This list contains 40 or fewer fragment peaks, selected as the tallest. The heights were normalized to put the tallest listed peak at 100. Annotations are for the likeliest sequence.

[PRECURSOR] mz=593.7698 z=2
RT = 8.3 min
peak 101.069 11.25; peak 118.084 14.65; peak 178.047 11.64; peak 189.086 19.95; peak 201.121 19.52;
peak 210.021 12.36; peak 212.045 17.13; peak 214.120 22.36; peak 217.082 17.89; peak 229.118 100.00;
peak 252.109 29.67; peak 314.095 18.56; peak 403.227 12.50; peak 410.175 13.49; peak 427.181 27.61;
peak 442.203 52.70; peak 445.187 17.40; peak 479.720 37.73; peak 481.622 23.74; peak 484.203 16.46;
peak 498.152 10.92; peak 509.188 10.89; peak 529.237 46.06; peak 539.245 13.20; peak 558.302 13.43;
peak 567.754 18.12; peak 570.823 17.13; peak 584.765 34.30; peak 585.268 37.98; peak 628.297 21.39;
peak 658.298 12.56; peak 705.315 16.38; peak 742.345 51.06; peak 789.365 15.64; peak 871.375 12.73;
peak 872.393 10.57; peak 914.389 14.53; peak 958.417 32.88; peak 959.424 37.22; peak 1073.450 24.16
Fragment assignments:
- y4+, 442.203
- y5+ +S, 529.237
- y6+ +V, 628.297
- y8+ +GG, 742.345
- y9+ +E, 871.375
- y10+ +S, 958.417
- y10++, 479.720
- y11+ +D, 1073.450
- b2+ +ID, 229.118
- b4+ +SE, 445.187
- b7+ +GGV, 658.298
- b4-H2O+, 427.181
- b5-H2O+, 484.203
- a2+, 201.121
- precursor-H2O++, 584.765
- precursor-NH3++, 585.268
- internal SE-CO, 189.086
- internal GGV, 214.120
- internal SE, 217.082
- internal NH, 252.109
- internal SANH, 410.175
- y10+ M+1, 959.424
Sequence: IDSEGGVSANHT
Confidence: 0.99
Elemental formula: C47H75N15O21
Calculated monoisotopic mass: 1185.5262 Da
Mass error: -1.0 ppm
Cleavages seen: 7 of 11
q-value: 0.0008
Source protein: Peroxisomal multifunctional enzyme type 2 (HSD17B4, P51659)
Protein positions: 302-313
Organism: Homo sapiens
Neutral mass: 1185.525 Da
Stretches of unproven order: A9-T12

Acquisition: The analysed material came from Homo sapiens. Proteomic effects of CRISPR/Cas9-mediated POR knockdown in the human hepatic cell line HepaRG were studied. Two independent POR knockdown lines were compared with a vector control line using label-free LC-MS/MS, with three biological replicates each. Conditions of this sample: strain: HepaRG; material: differentiated HepaRG cells. Protease: trypsin. These spectra were measured on 6550 iFunnel Q-TOF LC/MS.